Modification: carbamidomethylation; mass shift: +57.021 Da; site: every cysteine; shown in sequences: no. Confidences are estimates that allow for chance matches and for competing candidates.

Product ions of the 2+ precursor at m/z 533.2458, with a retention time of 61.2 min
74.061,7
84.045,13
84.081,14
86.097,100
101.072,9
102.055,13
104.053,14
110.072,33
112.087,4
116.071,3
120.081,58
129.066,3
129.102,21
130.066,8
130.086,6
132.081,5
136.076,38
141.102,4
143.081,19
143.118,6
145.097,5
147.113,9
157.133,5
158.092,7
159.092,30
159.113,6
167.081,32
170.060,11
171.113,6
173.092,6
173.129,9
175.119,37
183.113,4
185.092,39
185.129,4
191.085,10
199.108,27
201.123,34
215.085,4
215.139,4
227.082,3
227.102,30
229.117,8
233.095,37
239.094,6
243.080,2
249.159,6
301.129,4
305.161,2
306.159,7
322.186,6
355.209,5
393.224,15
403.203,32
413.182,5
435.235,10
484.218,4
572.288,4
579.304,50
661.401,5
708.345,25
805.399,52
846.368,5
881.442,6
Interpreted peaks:
mz,ion
120.081,F immonium
805.399,y6
579.304,y4
233.095,a2
175.119,y1
403.203,y6^2+
159.092,W immonium
708.345,y5
393.224,y3
104.053,M immonium
102.055,a1
84.045,E-18 immonium
158.092,y1-17
322.186,y2
413.182,int(PEW)
484.218,int(PEWA)
112.087,R-17 immonium
243.080,b2-18
305.161,y2-17
Best hit: EMPEWAFR
ID confidence: almost certain, 99%
Other possibilities: none close
Mods: none | Formula: C49H68N12O13S | Calculated mass: 1064.4750 Da | Precursor mass error: +2.0 ppm | Share of listed intensity explained: 41% | Protein's organism: Myxococcus xanthus | Residues the ladder does not order: E1-M2

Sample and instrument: Species sampled: Myxococcus xanthus DK 1622. Recorded for this sample: strain: DK1622 derivative. Digested with trypsin. Instrument | Q Exactive.